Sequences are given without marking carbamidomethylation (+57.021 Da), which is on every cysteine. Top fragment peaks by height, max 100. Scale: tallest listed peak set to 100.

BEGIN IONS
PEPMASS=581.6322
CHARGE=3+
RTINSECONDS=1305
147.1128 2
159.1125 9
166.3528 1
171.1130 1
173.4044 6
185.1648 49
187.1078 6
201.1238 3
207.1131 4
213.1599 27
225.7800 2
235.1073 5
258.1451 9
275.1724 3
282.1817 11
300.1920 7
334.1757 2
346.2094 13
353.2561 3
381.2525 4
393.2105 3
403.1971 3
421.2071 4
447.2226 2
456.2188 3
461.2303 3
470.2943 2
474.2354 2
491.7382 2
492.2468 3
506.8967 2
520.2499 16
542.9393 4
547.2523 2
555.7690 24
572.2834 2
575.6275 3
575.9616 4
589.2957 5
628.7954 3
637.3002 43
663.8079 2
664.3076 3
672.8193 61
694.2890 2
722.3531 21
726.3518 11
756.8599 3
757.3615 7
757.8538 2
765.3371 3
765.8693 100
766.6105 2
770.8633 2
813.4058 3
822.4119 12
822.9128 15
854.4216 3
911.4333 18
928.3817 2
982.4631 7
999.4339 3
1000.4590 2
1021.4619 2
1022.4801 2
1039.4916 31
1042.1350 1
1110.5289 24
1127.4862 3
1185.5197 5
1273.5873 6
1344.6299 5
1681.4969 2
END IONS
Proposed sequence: VLSVAYAGAGQHQDAGAK 0.99
Molecular formula: C75H119N23O25 | Error: +0.0 ppm | Matched intensity: 89% | Backbone bonds with an ion: 14 of 17 | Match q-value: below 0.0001 | Residues the ladder does not order: G10-Q11, Q13-D14, G16-A17
Peak assignments: y1 = 147.1128 | y3 = 275.1724 | y4 = 346.2094 | y6 = 589.2957 | y7 = 726.3518 | y9 = 911.4333 | y9(2+) = 456.2188 | y10 = 982.4631 | y10(2+) = 491.7382 | y11 = 1039.4916 | y11(2+) = 520.2499 | y12 = 1110.5289 | y12(2+) = 555.7690 | y13 = 1273.5873 | y13(2+) = 637.3002 | y14 = 1344.6299 | y14(2+) = 672.8193 | y15(2+) = 722.3531 | y16(2+) = 765.8693 | y17(2+) = 822.4119 | b2 = 213.1599 | b3 = 300.1920 | b5 = 470.2943 | y2-NH3 = 201.1238 | y3-NH3 = 258.1451 | y12-NH3(2+) = 547.2523 | y14-H2O(2+) = 663.8079 | y14-NH3(2+) = 664.3076 | y16-H2O(2+) = 756.8599 | y16-NH3(2+) = 757.3615 | y17-H2O(2+) = 813.4058 | b3-H2O = 282.1817 | b4-H2O = 381.2525 | a2 = 185.1648 | precursor-H2O(3+) = 575.6275 | precursor-NH3(3+) = 575.9616 | int(SV-CO) = 159.1125 | int(VA) = 171.1130 | int(SV) = 187.1078 | int(AY-CO) = 207.1131 | int(AY) = 235.1073 | int(VAY) = 334.1757 | int(SVAY) = 421.2071 | y17(2+) 13C = 822.9128

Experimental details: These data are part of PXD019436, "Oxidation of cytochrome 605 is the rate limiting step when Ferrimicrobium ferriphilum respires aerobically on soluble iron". This one is from Ferrimicrobium acidiphilum DSM 19497. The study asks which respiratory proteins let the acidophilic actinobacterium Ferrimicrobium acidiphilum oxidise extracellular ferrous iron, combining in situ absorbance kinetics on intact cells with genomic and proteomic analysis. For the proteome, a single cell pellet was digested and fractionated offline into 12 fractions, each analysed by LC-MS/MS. Conditions of this sample: strain: DSM 19497; material: cells. Protease: trypsin. Mass spectrometer: Orbitrap Fusion. Fragmentation method: HCD.